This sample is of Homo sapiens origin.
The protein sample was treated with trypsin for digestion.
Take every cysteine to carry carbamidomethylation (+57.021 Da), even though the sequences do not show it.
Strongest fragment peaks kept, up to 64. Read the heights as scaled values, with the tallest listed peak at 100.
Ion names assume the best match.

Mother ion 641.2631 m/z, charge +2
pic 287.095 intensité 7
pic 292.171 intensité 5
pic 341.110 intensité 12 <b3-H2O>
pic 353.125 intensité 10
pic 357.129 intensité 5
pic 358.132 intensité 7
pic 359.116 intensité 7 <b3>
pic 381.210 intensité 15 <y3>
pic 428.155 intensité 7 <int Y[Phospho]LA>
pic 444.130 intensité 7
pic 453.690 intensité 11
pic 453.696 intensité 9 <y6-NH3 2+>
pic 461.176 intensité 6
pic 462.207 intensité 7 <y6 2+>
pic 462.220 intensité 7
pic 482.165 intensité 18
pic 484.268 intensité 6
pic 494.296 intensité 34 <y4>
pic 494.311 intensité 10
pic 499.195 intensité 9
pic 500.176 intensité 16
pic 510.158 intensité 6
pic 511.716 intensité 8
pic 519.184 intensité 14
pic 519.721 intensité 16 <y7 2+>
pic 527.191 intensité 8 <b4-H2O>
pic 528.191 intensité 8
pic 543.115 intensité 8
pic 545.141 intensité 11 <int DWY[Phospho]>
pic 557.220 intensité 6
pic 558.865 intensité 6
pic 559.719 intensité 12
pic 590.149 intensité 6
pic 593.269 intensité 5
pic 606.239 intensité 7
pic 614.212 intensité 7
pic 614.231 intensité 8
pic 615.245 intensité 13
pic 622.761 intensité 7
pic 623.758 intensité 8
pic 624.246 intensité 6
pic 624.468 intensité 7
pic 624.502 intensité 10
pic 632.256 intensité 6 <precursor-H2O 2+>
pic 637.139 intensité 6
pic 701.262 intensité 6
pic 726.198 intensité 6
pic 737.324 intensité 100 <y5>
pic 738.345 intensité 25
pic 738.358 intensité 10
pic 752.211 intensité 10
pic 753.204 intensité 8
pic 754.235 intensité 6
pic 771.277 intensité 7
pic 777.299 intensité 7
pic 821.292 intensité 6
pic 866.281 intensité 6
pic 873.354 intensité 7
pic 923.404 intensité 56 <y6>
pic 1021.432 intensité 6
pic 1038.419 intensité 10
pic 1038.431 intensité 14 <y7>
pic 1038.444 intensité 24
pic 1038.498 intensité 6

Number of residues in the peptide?
Peptide length = 9 residues.

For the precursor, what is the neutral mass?
Take the m/z, subtract 1.00728, multiply what remains by 2, and you get 1280.512 Da.

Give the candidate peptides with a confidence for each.
ENDWY[Phospho]LAYK
Certainty: very high

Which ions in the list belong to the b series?
b3.

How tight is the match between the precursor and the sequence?
theoretical_mz=641.2630; error=+0.1 ppm.

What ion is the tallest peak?
Identity of m/z 737.324: y5 - the last 5 residues (YLAYK), charge 1+.